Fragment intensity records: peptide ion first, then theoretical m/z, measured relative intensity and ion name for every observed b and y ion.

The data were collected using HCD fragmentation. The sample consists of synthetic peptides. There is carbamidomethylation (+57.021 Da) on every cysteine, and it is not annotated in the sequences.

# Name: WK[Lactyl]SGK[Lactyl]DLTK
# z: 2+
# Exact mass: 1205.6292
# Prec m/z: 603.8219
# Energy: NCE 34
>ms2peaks
147.1128 [8%] [y(1)], 248.1605 [10%] [y(2)], 361.2445 [8%] [y(3)], 387.2027 [12%] [b(2)], 474.2347 [3%] [b(3)], 476.2715 [8%] [y(4)], 510.7822 [3%] [y(8)^2], 531.2562 [1%] [b(4)],
676.3876 [3%] [y(5)], 731.3723 [1%] [b(5)], 733.4091 [17%] [y(6)], 820.4411 [100%] [y(7)], 846.3992 [2%] [b(6)], 959.4833 [1%] [b(7)], 1020.5572 [33%] [y(8)], 1060.5310 [1%] [b(8)]
END

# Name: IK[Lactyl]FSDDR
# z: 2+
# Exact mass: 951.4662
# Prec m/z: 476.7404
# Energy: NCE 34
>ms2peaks
175.1190 [30%] [y(1)], 290.1459 [51%] [y(2)], 314.2074 [14%] [b(2)], 405.1729 [4%] [y(3)], 420.1983 [5%] [y(6)^2], 461.2758 [1%] [b(3)], 492.2049 [21%] [y(4)], 548.3079 [1%] [b(4)],
639.2733 [100%] [y(5)], 663.3348 [1%] [b(5)], 839.3893 [49%] [y(6)]
END

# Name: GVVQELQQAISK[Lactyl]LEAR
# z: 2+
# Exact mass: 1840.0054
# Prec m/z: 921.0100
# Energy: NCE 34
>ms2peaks
157.0972 [18%] [b(2)], 175.1190 [19%] [y(1)], 246.1561 [42%] [y(2)], 256.1656 [18%] [b(3)], 375.1987 [23%] [y(3)], 384.2242 [6%] [b(4)], 480.2797 [2%] [y(8)^2], 488.2827 [25%] [y(4)],
513.2667 [18%] [b(5)], 608.3383 [4%] [y(10)^2], 626.3508 [10%] [b(6)], 688.3988 [21%] [y(5)], 754.4094 [4%] [b(7)], 775.4308 [86%] [y(6)], 882.4680 [2%] [b(8)], 888.5149 [59%] [y(7)],
953.5051 [6%] [b(9)], 959.5520 [81%] [y(8)], 1066.5891 [2%] [b(10)], 1087.6106 [85%] [y(9)], 1215.6692 [100%] [y(10)], 1328.7533 [68%] [y(11)], 1457.7958 [44%] [y(12)], 1585.8544 [17%] [y(13)]
END

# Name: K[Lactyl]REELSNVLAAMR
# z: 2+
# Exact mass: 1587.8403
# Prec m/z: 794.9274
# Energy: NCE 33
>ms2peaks
175.1190 [100%] [y(1)], 306.1594 [12%] [y(2)], 357.2245 [25%] [b(2)], 377.1966 [18%] [y(3)], 448.2337 [29%] [y(4)], 465.2380 [22%] [b(7)^2], 486.2671 [13%] [b(3)], 514.7722 [44%] [b(8)^2],
561.3177 [23%] [y(5)], 571.3142 [12%] [b(9)^2], 615.3097 [29%] [b(4)], 660.3862 [8%] [y(6)], 694.8694 [8%] [y(12)^2], 728.3937 [7%] [b(5)], 774.4291 [21%] [y(7)], 815.4258 [7%] [b(6)],
861.4611 [53%] [y(8)], 929.4687 [39%] [b(7)], 974.5452 [62%] [y(9)], 1028.5371 [58%] [b(8)], 1103.5878 [55%] [y(10)], 1141.6212 [32%] [b(9)], 1212.6583 [32%] [b(10)], 1232.6304 [86%] [y(11)],
1283.6954 [31%] [b(11)], 1414.7358 [49%] [b(12)]
END

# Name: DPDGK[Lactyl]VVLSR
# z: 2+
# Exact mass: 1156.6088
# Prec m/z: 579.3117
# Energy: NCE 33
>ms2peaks
175.1190 [70%] [y(1)], 213.0870 [37%] [b(2)], 262.1510 [28%] [y(2)], 328.1139 [24%] [b(3)], 375.2350 [47%] [y(3)], 385.1354 [11%] [b(4)], 474.3035 [74%] [y(4)], 521.7982 [34%] [y(9)^2],
573.3719 [100%] [y(5)], 585.2515 [26%] [b(5)], 684.3199 [12%] [b(6)], 773.4880 [27%] [y(6)], 783.3883 [7%] [b(7)], 830.5094 [92%] [y(7)], 896.4724 [2%] [b(8)], 945.5364 [71%] [y(8)]
END